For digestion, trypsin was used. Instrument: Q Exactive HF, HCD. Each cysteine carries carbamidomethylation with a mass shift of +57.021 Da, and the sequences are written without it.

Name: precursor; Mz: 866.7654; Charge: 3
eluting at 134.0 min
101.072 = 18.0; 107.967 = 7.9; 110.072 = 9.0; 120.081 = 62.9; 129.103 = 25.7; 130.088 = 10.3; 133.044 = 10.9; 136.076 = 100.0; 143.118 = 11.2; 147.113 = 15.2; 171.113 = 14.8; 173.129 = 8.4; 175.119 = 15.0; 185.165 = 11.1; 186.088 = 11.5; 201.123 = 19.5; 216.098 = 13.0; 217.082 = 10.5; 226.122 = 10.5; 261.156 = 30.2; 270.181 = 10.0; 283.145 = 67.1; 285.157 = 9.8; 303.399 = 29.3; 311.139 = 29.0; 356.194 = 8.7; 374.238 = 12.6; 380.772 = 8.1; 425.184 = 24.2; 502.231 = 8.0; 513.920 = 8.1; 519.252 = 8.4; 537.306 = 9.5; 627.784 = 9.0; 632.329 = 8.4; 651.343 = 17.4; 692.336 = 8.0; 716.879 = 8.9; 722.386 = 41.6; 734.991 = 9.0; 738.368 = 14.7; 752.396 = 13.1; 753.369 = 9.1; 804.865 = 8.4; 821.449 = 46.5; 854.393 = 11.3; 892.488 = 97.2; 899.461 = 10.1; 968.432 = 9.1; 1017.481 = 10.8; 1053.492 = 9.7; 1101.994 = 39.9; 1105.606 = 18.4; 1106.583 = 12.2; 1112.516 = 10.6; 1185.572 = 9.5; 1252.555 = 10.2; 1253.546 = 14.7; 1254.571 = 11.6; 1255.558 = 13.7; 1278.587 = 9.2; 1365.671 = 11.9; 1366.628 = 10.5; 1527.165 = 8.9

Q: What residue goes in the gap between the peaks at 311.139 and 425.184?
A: Subtraction gives 114.045, which matches the residue mass of asparagine (N) (114.043).

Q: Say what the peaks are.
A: 147.113: y1, 261.156: y2, 374.238: y3, 537.306: y4, 651.343: y5, 722.386: y6, 821.449: y7, 892.488: y8, 1105.606: y10, 311.139: b2, 425.184: b3, 1278.587: b11, 129.103: y1-H2O, 130.088: y1-NH3, 283.145: a2, 143.118: internal AV-CO, 171.113: internal AV, 186.088: internal NA, 216.098: internal SQ, 270.181: internal VAV, 285.157: internal AVN, 356.194: internal NAAV, 101.072: imm(Q), 110.072: imm(H), 120.081: imm(F), 136.076: imm(Y)

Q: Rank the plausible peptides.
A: YFNAAVNHVDFSQNVAVANYINK [0.99]

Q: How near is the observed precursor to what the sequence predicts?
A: Computed m/z 866.7627, giving +3.1 ppm error.

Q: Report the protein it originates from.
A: Neuroserpin (SERPINI1, Q99574), residues 131 to 153.

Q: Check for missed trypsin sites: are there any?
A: None present.

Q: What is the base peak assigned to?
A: Ion imm(Y) is the peak at m/z 136.076: the immonium ion of tyrosine.